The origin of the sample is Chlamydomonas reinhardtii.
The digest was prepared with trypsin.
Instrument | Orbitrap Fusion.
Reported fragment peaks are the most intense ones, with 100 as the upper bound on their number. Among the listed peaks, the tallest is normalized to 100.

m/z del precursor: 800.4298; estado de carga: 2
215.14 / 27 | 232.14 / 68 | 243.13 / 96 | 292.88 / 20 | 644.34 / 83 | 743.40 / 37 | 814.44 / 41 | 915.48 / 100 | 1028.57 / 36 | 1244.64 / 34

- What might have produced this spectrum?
  LELSELTAVSPLDGR
Est. probability: 0.99

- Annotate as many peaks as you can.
  y9 915.48
b2 243.13
y6 644.34
y2 232.14
y8 814.44
y7 743.40
y10 1028.57
y12 1244.64
a2 215.14

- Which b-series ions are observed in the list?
  b2.

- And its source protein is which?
  Adenylosuccinate lyase (CHLRE_13g565450v5, A0A2K3CZ88), residues 62 to 76.